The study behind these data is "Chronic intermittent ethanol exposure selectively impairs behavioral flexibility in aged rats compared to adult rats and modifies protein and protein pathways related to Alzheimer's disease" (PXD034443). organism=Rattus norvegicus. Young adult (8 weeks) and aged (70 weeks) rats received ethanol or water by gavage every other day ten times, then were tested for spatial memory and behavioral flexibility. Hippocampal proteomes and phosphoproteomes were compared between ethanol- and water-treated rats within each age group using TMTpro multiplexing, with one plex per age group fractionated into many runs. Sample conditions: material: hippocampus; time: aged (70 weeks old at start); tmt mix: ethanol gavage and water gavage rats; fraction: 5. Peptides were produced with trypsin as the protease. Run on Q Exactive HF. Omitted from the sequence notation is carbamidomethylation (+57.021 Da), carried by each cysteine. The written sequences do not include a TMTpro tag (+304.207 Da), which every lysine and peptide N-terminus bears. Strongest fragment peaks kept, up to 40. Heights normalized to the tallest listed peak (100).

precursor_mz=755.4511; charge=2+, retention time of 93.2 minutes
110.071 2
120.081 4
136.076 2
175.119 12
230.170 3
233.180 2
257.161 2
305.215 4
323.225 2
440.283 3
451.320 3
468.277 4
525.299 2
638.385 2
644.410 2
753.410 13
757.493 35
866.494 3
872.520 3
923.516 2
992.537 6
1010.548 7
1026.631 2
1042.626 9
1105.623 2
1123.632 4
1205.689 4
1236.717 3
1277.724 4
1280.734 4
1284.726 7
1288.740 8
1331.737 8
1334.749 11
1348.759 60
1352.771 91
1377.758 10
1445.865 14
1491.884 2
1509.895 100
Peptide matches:
- YGLDLGSLLVR | 99%
Mods: only the fixed ones
Formula: C63[13C]7H117N15[15N]2O19
Calculated monoisotopic mass: 1508.8887 Da
Error: -0.7 ppm
Share of listed intensity explained: 48%
Bonds covered: 10 of 10
Species: Rattus norvegicus
Matched peaks: 136.076 = imm. Y; 175.119 = y1; 257.161 = y2-17; 305.215 = tag ion; 440.283 = a1; 468.277 = b1; 525.299 = b2; 638.385 = b3; 644.410 = y6; 753.410 = b4; 757.493 = y7; 866.494 = b5; 872.520 = y8; 923.516 = b6; 992.537 = b7-18; 1010.548 = b7; 1042.626 = y10; 1105.623 = b8-18; 1123.632 = b8; 1236.717 = b9; 1509.895 = precursor